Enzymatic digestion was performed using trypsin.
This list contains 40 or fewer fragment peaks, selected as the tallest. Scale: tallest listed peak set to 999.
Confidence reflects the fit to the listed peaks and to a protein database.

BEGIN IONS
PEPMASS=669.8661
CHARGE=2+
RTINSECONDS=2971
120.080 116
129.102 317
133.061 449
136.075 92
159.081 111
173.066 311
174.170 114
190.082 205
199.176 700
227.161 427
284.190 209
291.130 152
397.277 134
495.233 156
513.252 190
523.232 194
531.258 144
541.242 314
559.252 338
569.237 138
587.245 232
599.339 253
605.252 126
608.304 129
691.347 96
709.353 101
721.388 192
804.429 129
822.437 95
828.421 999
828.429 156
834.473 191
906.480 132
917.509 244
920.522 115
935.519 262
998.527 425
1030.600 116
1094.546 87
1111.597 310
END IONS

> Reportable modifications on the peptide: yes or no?
No, none to report.

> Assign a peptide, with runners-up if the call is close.
IIELDHLTITGN
P(correct): 99%
Other possibilities: -

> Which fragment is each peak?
{"133.061": "y1+", "190.082": "y2+", "291.130": "y3+", "721.388": "b6+", "834.473": "b7+", "935.519": "b8+", "1094.546": "y10-H2O+", "917.509": "b8-H2O+", "1030.600": "b9-H2O+"}

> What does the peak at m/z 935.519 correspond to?
The peak at m/z 935.519 comes from b8+, that is, the first 8 residues (IIELDHLT), charge 1+.

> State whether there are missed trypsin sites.
No site was missed.

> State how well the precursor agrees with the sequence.
The calculated m/z is 669.8668, so the error is -1.1 ppm.